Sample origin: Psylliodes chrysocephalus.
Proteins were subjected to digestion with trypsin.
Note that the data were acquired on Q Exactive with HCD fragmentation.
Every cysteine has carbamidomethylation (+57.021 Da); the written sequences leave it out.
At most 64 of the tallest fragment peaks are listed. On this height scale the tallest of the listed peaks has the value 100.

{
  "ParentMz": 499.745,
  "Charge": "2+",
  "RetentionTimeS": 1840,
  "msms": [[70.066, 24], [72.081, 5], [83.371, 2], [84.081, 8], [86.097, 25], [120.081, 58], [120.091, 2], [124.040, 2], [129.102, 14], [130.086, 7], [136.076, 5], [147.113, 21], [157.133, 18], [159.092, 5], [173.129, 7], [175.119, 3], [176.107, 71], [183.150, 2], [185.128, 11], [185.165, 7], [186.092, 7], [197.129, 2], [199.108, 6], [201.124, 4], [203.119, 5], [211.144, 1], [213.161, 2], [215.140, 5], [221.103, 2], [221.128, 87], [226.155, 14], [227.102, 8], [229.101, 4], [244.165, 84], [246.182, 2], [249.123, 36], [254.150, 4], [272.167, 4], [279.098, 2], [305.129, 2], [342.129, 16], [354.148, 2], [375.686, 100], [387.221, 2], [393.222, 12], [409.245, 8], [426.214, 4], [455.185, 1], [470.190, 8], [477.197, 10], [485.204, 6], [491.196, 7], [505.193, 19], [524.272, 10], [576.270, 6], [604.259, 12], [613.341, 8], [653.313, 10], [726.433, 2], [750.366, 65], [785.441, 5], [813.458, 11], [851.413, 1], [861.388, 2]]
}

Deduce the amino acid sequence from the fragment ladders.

The precursor's neutral mass is 997.475 Da, given m/z 499.745 and charge 2+.

y ladder (C-terminus first), start = water + proton (19.018):
y1 147.113: +128.095 = K
y2 246.182: +99.069 = V
y3 409.245: +163.063 = Y
y4 524.272: +115.027 = D
y5 653.313: +129.041 = E
y6 750.366: +97.053 = P
y7 851.413: +101.047 = T
Step from the last y ion to MH+: 147.07 = F

Matched peptide: FTPEDYVK. Calculated mass: 997.476 Da.

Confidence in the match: confident
Matched peaks: 375.686 -> y6 2+; 221.128 -> a2; 750.366 -> y6; 120.081 -> immonium F; 249.123 -> b2; 70.066 -> immonium P; 147.113 -> y1; 505.193 -> int PEDY; 342.129 -> int PED; 129.102 -> y1-H2O; 604.259 -> int PEDYV; 524.272 -> y4; 653.313 -> y5; 227.102 -> int PE; 409.245 -> y3; 84.081 -> immonium K-NH3; 130.086 -> y1-NH3; 199.108 -> int TP; 136.076 -> immonium Y; 72.081 -> immonium V; 426.214 -> y7 2+; 246.182 -> y2; 279.098 -> int DY; 851.413 -> y7